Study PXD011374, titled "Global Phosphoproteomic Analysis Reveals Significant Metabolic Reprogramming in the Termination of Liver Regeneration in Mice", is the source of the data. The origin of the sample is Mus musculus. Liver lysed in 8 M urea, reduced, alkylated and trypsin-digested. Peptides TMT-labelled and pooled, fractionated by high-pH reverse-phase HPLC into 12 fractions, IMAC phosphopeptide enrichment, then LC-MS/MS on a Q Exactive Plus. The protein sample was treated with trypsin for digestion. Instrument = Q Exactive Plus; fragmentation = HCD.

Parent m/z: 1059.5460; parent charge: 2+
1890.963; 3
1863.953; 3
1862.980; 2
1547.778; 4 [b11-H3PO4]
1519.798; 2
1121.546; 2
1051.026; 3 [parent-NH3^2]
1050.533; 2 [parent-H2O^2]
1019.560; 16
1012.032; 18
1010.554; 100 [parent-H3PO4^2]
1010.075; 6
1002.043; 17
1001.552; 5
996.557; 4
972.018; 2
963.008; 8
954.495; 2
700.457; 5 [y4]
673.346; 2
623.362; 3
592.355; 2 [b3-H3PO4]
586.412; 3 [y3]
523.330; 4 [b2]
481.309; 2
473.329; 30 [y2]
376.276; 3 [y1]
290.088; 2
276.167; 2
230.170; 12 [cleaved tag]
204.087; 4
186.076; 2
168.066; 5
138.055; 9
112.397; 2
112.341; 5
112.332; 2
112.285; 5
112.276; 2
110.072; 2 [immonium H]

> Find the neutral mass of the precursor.
Using (m/z − 1.00728) × 2, the mass is 2117.077 Da.

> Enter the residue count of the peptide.
The peptide is 13 residues long.

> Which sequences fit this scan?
{"(+229.16)-HRS(+79.97)EEENQVNLPK(+229.16)": "99%"}

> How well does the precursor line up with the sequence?
Taking 1059.5409 as the calculated m/z, the error equals +4.8 ppm.